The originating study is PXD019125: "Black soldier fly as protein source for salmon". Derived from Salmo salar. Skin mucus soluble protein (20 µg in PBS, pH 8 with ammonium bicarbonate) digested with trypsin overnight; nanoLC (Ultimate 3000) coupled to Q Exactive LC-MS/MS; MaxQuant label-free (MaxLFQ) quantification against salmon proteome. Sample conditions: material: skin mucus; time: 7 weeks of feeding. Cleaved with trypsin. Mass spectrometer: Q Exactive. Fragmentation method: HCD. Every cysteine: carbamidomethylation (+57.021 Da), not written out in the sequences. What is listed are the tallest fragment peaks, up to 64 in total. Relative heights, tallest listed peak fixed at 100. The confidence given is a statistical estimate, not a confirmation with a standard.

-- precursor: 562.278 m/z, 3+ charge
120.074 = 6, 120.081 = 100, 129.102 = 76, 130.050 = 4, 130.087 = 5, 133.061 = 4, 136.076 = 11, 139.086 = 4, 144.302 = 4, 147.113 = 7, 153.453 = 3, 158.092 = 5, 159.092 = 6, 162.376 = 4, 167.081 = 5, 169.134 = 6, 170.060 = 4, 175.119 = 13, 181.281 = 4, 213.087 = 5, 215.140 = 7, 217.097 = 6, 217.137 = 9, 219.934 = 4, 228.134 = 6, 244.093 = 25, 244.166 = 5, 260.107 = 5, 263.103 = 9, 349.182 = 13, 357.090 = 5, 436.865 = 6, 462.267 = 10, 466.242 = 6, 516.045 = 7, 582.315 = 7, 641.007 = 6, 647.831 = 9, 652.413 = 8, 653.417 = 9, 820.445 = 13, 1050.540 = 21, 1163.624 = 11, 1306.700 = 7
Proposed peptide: FDQMLTEEKTISSR (very strong)
Theoretical neutral mass: 1683.8138 Da
Explained intensity: 52%
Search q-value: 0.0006
Observed mass: 1683.812 Da
Fragment annotation: {"y1": 175.119, "y3": 349.182, "y4": 462.267, "y7": 820.445, "y9": 1050.540, "y10": 1163.624, "y10++": 582.315, "y11++": 647.831, "b2": 263.103, "y1-NH3": 158.092, "y8-H2O++": 466.242, "int(LT)": 215.140, "int(DQ)": 244.093, "int(QM)": 260.107, "F immonium": 120.081}